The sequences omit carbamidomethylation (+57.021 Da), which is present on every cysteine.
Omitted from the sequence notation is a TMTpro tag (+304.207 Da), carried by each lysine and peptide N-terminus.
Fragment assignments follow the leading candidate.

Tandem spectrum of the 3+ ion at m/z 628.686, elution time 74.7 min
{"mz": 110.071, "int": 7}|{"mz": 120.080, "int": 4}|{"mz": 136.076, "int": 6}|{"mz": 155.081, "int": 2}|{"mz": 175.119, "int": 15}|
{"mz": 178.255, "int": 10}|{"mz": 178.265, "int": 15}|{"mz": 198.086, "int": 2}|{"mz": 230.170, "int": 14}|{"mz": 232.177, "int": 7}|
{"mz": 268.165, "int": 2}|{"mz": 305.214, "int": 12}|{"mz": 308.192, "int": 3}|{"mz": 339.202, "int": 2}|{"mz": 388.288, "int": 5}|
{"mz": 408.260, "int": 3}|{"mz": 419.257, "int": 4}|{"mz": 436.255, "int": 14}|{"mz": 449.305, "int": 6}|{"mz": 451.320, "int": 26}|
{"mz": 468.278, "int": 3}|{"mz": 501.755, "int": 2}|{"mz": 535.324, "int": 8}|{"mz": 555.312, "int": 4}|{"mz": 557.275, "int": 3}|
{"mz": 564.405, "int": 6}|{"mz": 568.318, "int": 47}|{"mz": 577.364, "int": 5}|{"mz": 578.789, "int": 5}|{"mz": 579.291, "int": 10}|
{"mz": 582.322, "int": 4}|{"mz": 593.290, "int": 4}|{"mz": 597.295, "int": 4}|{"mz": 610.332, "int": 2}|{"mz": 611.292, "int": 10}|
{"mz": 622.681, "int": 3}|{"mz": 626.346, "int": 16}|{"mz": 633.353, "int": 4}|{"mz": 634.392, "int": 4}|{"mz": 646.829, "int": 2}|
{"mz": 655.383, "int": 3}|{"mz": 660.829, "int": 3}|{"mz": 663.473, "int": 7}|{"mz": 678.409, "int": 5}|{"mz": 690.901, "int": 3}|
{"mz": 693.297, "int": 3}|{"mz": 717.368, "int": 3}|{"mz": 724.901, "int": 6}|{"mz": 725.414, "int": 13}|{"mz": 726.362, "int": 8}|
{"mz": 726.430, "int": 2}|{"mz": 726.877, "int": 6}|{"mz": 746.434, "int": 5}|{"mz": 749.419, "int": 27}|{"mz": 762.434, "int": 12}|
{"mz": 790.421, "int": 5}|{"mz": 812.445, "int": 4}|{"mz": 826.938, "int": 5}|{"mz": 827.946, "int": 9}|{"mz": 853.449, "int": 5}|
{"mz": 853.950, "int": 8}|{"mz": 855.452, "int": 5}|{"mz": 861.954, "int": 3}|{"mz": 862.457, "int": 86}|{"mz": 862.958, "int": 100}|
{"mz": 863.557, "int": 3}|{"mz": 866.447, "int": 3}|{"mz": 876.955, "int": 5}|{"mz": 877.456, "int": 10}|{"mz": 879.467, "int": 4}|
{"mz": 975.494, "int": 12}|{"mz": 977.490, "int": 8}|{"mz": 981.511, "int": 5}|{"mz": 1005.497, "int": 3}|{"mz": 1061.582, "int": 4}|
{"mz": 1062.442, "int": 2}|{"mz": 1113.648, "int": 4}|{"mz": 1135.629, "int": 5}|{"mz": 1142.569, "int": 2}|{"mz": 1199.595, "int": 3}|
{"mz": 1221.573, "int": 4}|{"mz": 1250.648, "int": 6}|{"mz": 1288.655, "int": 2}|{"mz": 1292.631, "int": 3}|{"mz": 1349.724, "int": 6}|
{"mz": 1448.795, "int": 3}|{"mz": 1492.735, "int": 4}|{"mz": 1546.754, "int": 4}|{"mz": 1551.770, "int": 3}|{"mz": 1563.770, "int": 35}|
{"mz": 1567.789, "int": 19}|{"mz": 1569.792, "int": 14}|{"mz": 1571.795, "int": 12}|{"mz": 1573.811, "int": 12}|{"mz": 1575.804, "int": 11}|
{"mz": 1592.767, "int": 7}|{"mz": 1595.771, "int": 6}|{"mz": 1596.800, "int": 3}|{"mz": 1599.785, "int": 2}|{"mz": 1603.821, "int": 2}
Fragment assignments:
451.320  y1 +K
564.405  y2 +I
663.473  y3 +V
1135.629  y7
568.318  y7^2+
1250.648  y8 +D
1349.724  y9 +V
1448.795  y10 +V
724.901  y10^2+
436.255  b1 +M
535.324  b2 +V
634.392  b3 +V
749.419  b4 +D
1221.573  b8
408.260  a1
622.681  parent-H2O^3+
136.076  immonium Y
305.214  whole tag
First choice: MVVDSAYEVIK + a sodium ion in place of a proton (+21.982 Da) (site open)
Estimated confidence: 90%
From protein: L-lactate dehydrogenase B chain (Ldhb, P16125); Organism: Mus musculus; Neutral mass: 1883.036 Da

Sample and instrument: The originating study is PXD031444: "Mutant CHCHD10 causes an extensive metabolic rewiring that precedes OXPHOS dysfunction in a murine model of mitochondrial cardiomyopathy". Source organism: Mus musculus. Sample conditions: material: heart. Digestion of the proteins employed trypsin. Fragmentation was carried out by HCD, with Orbitrap Fusion Lumos as the instrument.